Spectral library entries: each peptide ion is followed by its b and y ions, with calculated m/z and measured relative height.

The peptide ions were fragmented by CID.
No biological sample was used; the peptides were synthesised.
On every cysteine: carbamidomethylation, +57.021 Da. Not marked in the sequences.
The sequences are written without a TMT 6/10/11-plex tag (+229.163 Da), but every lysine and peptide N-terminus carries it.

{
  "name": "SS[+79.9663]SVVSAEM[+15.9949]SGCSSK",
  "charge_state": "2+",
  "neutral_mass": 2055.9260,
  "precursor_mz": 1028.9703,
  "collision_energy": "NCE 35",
  "moz": [317.2022,376.2757,463.3078,484.2006,550.3398,571.2326,644.7892,670.3010,710.3704,743.8576,767.3919,769.3694,787.3736,854.4240,856.4015,870.8728,927.4386,1001.4594,1056.4812,1130.5020,1201.5391,1203.5166,1288.5710,1290.5486,1387.6395,1486.7079,1507.6007,1573.7399,1681.6648],
  "relInt": [57,286,114,86,114,29,29,343,86,29,286,886,29,343,57,57,143,400,257,257,229,86,1000,229,314,86,57,286,57],
  "assignment": ["b_1","y_1","y_2","b_2","y_3","b_3","y_10++","b_4","y_4","y_12++","y_5","b_5","y_13++","y_6","b_6","y_14++","b_7","y_7","b_8","y_8","y_9","b_9","y_10","b_10","y_11","y_12","b_12","y_13","b_14"]
}

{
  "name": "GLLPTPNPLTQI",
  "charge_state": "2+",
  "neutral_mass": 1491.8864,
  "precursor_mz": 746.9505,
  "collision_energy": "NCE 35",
  "moz": [260.1605,287.1917,361.2082,400.2757,513.3598,571.3450,610.4125,685.3879,711.4603,782.4407,883.4883,922.5559,980.5411,1093.6252,1132.6927,1233.7405],
  "relInt": [60,40,90,330,1000,390,20,10,430,250,10,640,770,330,270,340],
  "assignment": ["y_2","b_1","y_3","b_2","b_3","y_5","b_4","y_6","b_5","y_7","y_8","b_7","y_9","y_10","b_9","b_10"]
}

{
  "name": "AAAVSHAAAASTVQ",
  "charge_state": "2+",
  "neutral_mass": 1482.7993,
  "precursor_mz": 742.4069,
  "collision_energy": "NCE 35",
  "moz": [419.2426,434.2245,443.2816,454.7612,490.2798,505.2617,525.7983,542.3500,569.3143,576.2988,619.8382,629.3820,647.3359,669.3724,718.3730,766.4409,837.4780,908.5151,942.4639,979.5522,1050.5894,1137.6213],
  "relInt": [143,18,18,250,571,18,1000,71,250,18,125,54,107,125,18,71,107,125,36,125,161,36],
  "assignment": ["b_7++","y_4","b_3","b_8++","b_9++","y_5","b_10++","b_4","b_11++","y_6","b_12++","b_5","y_7","b_13++","y_8","b_6","b_7","b_8","y_10","b_9","b_10","b_11"]
}

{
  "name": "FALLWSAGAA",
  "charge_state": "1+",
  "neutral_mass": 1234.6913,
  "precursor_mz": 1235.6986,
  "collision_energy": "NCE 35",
  "moz": [377.2386,448.2757,561.3598,674.4438,860.5232,947.5552,1018.5923,1075.6138,1146.6509],
  "relInt": [30,121,273,545,485,424,333,485,1000],
  "assignment": ["b_1","b_2","b_3","b_4","b_5","b_6","b_7","b_8","b_9"]
}

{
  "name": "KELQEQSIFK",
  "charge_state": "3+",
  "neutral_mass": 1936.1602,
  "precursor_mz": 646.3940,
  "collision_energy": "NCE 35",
  "moz": [294.2177,358.7390,376.2757,415.2810,479.3103,523.3442,543.8316,587.4281,607.8609,636.4282,651.3769,707.9189,716.4707,723.4603,781.4531,829.5547,851.5188,957.6133,980.5614,1086.6559,1108.6200,1214.7145,1221.7041,1301.7466,1350.7467,1414.8306],
  "relInt": [30,320,270,220,540,1000,910,40,980,180,800,490,50,470,110,60,180,70,120,70,50,20,40,10,10,20],
  "assignment": ["b_1++","b_2++","y_1","b_3++","b_4++","y_2","b_5++","b_1","b_6++","y_3","b_7++","b_8++","b_2","y_4","b_9++","b_3","y_5","b_4","y_6","b_5","y_7","b_6","y_8","b_7","y_9","b_8"]
}

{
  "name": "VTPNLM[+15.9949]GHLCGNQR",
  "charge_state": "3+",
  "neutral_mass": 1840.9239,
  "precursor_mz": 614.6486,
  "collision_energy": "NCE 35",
  "moz": [430.2863,474.2419,548.2946,601.2819,604.8366,634.2726,641.3820,684.8519,747.3566,754.4661,757.3536,770.3841,901.5015,941.4370],
  "relInt": [143,286,571,143,428,1000,428,286,714,286,143,143,143,286],
  "assignment": ["b_2","y_4","b_8++","y_10++","b_9++","y_5","b_4","b_10++","y_6","b_5","y_13++","b_12++","b_6","y_8"]
}

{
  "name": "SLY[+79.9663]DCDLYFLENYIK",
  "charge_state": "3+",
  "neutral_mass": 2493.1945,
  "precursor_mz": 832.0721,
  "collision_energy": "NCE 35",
  "moz": [245.1835,376.2757,383.7367,489.3598,504.8000,578.3342,652.4232,659.8658,673.3160,716.4079,766.4661,773.9214,788.3429,895.5087,911.4502,1008.5927,1032.9650,1063.4005,1089.5071,1155.6611,1176.4846,1339.5479,1486.6163],
  "relInt": [62,906,31,1000,125,125,281,125,62,125,937,125,281,219,31,125,62,187,62,62,344,344,125],
  "assignment": ["y_2++","y_1","y_4++","y_2","y_6++","y_7++","y_3","y_8++","b_3","y_9++","y_4","y_10++","b_4","y_5","y_12++","y_6","y_13++","b_6","y_14++","y_7","b_7","b_8","b_9"]
}

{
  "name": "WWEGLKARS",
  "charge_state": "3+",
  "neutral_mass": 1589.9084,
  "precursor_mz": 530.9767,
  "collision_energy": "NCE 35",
  "moz": [416.2495,430.7794,588.3403,602.3289,629.8711,665.3896,731.3714,743.4402,788.3929],
  "relInt": [207,1000,448,172,345,241,483,34,103],
  "assignment": ["b_1","y_6++","y_8++","b_2","b_6++","b_7++","b_3","b_8++","b_4"]
}